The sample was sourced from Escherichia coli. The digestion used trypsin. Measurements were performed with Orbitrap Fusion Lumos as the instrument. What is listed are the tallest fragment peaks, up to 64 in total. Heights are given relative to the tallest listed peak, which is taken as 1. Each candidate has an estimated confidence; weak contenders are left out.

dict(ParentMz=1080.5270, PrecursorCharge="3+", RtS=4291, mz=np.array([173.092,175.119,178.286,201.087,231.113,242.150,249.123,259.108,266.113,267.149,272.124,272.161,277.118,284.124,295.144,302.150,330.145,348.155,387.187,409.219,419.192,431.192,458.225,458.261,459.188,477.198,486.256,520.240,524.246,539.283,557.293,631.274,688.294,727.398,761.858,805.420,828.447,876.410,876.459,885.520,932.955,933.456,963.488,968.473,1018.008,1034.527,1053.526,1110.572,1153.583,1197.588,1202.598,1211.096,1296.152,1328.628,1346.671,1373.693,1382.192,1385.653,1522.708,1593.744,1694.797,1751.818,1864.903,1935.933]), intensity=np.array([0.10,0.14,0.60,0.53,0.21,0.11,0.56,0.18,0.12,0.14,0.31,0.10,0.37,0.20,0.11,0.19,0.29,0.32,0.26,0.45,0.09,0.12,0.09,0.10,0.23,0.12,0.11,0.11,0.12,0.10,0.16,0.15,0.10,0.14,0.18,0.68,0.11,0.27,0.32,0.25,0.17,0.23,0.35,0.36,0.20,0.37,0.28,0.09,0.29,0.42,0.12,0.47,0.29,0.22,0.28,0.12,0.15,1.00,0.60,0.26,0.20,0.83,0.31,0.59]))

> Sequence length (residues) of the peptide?
The peptide is 32 residues long.

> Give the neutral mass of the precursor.
Applying (m/z − 1.00728) × 3 yields 3238.559 Da.

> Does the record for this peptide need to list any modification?
Modifications to report: none.

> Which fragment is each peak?
y1 +R = 175.119, y3 +FS = 409.219, y4 +D = 524.246, y7 +PAL = 805.420, y8 +A = 876.459, y9 +S = 963.488, y10 +A = 1034.527, y11 +Y = 1197.588, y12 +M = 1328.628, y13 +G = 1385.653, y14 +H = 1522.708, y14++ = 761.858, y15 +A = 1593.744, y16 +T = 1694.797, y17 +G = 1751.818, y17++ = 876.410, y18 +I = 1864.903, y18++ = 932.955, y19 +A = 1935.933, y19++ = 968.473, y20++ +V = 1018.008, y21++ +A = 1053.526, y23++ +SL = 1153.583, y24++ +D = 1211.096, y26++ +GI = 1296.152, y27++ +T = 1346.671, y28++ +A = 1382.192, b2 +EF = 277.118, b3 +A = 348.155, b4 +E = 477.198, b2-H2O = 259.108, b3-H2O = 330.145, b4-H2O = 459.188, b6-H2O = 631.274, b7-H2O = 688.294, a2 = 249.123, AT internal = 173.092, AE internal = 201.087, AVA internal = 242.150, AEA internal = 272.124, TGI internal = 272.161, TGID internal = 387.187, FAEA internal = 419.192, y18++ iso1 = 933.456

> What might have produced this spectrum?
EFAEATGIDSLAVAIGTAHGMYASAPALDFSR [0.99]

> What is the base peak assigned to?
Ion: y13. m/z: 1385.653. Corresponds to the last 13 residues (GMYASAPALDFSR), charge 1+.

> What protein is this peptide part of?
D-tagatose-1,6-bisphosphate aldolase subunit GatY (gatY, Q8X4R2), residues 162 to 193.

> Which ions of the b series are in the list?
b2, b3 and b4.